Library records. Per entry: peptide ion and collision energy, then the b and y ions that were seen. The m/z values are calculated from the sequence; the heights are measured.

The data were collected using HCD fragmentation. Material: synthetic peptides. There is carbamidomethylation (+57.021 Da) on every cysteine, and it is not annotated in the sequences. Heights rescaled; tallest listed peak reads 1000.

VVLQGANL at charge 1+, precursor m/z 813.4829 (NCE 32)
199.144: 1000 "b2"
246.145: 190 "y2"
312.228: 390 "b3"
317.182: 50 "y3"
374.203: 100 "y4"
440.287: 280 "b4"
497.308: 160 "b5"
502.262: 320 "y5"
568.345: 120 "b6"
615.346: 210 "y6"
682.388: 60 "b7"

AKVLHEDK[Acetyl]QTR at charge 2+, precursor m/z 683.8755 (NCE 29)
175.119: 80 "y1"
200.139: 370 "b2"
299.208: 390 "b3"
412.292: 90 "b4"
478.233: 530 "y7++"
534.775: 410 "y8++"
549.351: 100 "b5"
574.331: 260 "y4"
584.309: 640 "y9++"
648.357: 230 "y10++"
689.358: 260 "y5"
793.420: 80 "b7"
818.400: 480 "y6"
955.459: 1000 "y7"
1068.543: 660 "y8"
1167.612: 120 "y9"

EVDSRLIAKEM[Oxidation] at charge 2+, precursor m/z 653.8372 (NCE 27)
166.053: 370 "y1"
229.118: 60 "b2"
295.096: 380 "y2"
344.145: 20 "b3"
423.191: 340 "y3"
482.268: 1000 "y8++"
494.228: 430 "y4"
506.793: 30 "b9++"
539.782: 110 "y9++"
571.314: 810 "b10++"
587.278: 80 "b5"
589.316: 160 "y10++"
607.312: 40 "y5"
700.362: 80 "b6"
720.396: 50 "y6"
813.446: 480 "b7"
884.484: 440 "b8"
963.529: 30 "y8"
1012.579: 620 "b9"
1078.556: 100 "y9"
1141.621: 170 "b10"

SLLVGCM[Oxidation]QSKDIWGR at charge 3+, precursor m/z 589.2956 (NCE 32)
175.119: 50 "y1"
201.123: 560 "b2"
232.140: 90 "y2"
314.207: 260 "b3"
413.276: 20 "b4"
418.220: 140 "y3"
531.304: 140 "y4"
568.779: 80 "y9++"
646.331: 170 "y5"
648.795: 110 "y10++"
677.306: 1000 "y11++"
726.840: 640 "y12++"
774.426: 70 "y6"
783.382: 380 "y13++"
861.458: 130 "y7"
989.516: 70 "y8"
1136.552: 20 "y9"
1353.604: 10 "y11"